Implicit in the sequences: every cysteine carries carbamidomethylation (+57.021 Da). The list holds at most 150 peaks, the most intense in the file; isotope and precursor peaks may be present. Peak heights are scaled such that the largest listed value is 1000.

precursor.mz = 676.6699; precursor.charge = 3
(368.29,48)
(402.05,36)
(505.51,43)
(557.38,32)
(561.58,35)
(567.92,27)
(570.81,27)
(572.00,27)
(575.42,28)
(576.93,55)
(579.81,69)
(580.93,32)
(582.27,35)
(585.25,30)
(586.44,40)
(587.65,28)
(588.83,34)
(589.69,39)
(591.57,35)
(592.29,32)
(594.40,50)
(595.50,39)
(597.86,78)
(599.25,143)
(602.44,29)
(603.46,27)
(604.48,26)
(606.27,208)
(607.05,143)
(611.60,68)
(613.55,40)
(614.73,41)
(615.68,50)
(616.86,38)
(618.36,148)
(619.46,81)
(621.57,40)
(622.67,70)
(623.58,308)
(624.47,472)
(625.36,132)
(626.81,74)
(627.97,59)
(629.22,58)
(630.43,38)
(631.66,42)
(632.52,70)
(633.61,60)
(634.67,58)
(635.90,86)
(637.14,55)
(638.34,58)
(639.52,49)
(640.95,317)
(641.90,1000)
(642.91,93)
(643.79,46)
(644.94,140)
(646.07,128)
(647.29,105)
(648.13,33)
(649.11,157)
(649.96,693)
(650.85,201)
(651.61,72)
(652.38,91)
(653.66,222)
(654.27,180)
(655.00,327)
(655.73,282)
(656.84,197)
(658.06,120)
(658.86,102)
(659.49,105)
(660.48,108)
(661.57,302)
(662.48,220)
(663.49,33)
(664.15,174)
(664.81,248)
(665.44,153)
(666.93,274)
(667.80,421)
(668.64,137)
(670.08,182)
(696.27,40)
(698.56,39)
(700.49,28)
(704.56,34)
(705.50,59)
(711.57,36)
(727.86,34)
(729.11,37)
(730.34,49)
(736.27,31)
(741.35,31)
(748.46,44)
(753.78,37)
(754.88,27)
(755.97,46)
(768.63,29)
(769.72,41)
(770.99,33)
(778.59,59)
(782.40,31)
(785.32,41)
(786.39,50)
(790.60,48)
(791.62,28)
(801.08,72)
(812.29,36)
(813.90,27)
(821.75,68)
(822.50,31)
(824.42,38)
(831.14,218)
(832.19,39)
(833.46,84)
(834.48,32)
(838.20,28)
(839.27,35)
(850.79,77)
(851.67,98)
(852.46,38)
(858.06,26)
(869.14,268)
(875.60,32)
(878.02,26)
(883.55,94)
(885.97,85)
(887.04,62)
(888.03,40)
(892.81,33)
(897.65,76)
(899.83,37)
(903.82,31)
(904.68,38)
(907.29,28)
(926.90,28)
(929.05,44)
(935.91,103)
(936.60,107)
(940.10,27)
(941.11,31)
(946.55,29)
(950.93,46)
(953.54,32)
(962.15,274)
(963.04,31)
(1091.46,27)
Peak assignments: 641.90 [b17+++]; 624.47 [y17+++]; 640.95 [b11++]; 962.15 [b17++]; 869.14 [b15++]; 831.14 [y15++]; 935.91 [y17++]; 652.38 [a6]; 833.46 [b14++]; 368.29 [b3]
Candidate: [Carbamyl]-NPLPSKETIEQEKQAGES, 0.40
Precursor neutral mass: 2026.988 Da

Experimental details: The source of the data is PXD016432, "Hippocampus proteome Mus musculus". Species: Mus musculus. enzyme=trypsin. The peptide ions were fragmented by CID; the mass spectrometer was Orbitrap Fusion ETD. Fragments were measured at unit resolution, so match them within 0.5 m/z.